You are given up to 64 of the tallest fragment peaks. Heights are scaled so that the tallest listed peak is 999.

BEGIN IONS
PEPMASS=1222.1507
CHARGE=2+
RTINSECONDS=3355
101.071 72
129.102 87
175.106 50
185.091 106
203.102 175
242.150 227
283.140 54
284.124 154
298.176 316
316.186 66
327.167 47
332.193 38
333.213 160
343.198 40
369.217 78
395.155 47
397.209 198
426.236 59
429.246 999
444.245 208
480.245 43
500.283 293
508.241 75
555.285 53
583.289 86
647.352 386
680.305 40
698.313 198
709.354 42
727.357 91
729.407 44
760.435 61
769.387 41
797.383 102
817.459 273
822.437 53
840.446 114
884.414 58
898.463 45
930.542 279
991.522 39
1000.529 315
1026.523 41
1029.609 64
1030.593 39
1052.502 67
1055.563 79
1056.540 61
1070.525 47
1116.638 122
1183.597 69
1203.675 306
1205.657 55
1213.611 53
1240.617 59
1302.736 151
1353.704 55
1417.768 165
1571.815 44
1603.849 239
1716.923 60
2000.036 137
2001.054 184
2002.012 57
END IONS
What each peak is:
  332.193 y3+
  429.246 y4+
  500.283 y5+
  647.352 y6+
  760.435 y7+
  817.459 y8+
  930.542 y9+
  1029.609 y10+
  1116.638 y11+
  1203.675 y12+
  1302.736 y13+
  1417.768 y14+
  1603.849 y15+
  1716.923 y16+
  2000.036 y19+
  1000.529 y19++
  203.102 b2+
  316.186 b3+
  444.245 b4+
  727.357 b7+
  840.446 b8+
  1026.523 b9+
  1240.617 b11+
  129.102 y1-H2O+
  991.522 y19-H2O++
  185.091 b2-H2O+
  298.176 b3-H2O+
  426.236 b4-H2O+
  709.354 b7-H2O+
  822.437 b8-H2O+
  175.106 a2+
  242.150 internal LQ
  283.140 internal QPG
  284.124 internal PGE
  343.198 internal TLQ
  397.209 internal PGEI
  583.289 internal PGEIW
  698.313 internal PGEIWD
  101.071 imm. Q
  2001.054 y19+ M+1
Peptide call: TTLQPGEIWDVSSVLGIFAPGQK - very high, 99%
Error: +3.0 ppm
Protein match: Enterotoxin (Amuc_0216, B2UMB0)
Precursor neutral mass: 2442.287 Da

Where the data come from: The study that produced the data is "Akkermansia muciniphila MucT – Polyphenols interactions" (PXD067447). Sample species: Akkermansia muciniphila ATCC BAA-835. Conditions of this sample: strain: MucT (ATCC BAA-835); material: cells; medium: basal medium; treatment: vehicle control; time: 21 h. Digestion of the proteins employed trypsin. Instrument: Orbitrap Exploris 480 (fragmentation by HCD).